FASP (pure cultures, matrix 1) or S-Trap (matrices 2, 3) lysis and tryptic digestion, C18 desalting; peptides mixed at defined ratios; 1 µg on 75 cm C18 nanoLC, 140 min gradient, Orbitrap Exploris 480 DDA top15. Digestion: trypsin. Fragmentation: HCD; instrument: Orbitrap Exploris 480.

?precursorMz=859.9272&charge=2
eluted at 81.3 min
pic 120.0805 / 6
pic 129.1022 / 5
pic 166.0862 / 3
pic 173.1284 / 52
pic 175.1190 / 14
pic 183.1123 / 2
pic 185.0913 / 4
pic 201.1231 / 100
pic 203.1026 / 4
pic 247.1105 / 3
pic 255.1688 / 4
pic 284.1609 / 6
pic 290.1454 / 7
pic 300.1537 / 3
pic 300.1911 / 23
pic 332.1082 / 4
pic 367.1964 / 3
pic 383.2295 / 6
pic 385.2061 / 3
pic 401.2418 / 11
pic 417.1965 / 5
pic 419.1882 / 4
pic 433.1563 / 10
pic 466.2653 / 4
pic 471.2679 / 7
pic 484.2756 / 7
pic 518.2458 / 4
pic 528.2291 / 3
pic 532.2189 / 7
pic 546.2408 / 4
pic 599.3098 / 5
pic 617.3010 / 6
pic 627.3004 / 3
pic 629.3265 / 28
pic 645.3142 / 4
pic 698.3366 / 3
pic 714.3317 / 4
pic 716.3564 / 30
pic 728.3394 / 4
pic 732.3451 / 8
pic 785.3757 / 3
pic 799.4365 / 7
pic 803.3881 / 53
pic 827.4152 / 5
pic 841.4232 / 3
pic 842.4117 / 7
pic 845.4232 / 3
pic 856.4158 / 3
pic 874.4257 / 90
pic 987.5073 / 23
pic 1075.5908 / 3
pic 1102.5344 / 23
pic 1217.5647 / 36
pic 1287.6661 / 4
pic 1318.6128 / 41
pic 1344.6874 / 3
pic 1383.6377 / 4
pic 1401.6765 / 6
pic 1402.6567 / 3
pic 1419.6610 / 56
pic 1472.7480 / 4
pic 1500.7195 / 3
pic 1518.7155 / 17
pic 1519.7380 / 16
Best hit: TVVTTDDIASSPLEDR
Reliability: very high
Modifications: none
Molecular formula: C71H119N19O30
Calculated mass: 1717.8370 Da
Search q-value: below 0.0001
Stretches of unproven order: T1-V2, P12-L13
Peaks accounted for:
175.1190	y(1)
290.1454	y(2)
419.1882	y(3)
629.3265	y(5)
716.3564	y(6)
803.3881	y(7)
874.4257	y(8)
987.5073	y(9)
1102.5344	y(10)
1217.5647	y(11)
1318.6128	y(12)
1419.6610	y(13)
1518.7155	y(14)
201.1231	b(2)
300.1911	b(3)
401.2418	b(4)
732.3451	b(7)
845.4232	b(8)
785.3757	y(7)-H2O
856.4158	y(8)-H2O
1500.7195	y(14)-H2O
183.1123	b(2)-H2O
383.2295	b(4)-H2O
484.2756	b(5)-H2O
714.3317	b(7)-H2O
827.4152	b(8)-H2O
173.1284	a(2)
185.0913	internal-SP
203.1026	internal-TT
300.1537	internal-DIA
332.1082	internal-TDD
385.2061	internal-SSPL
417.1965	internal-VTTD
433.1563	internal-TTDD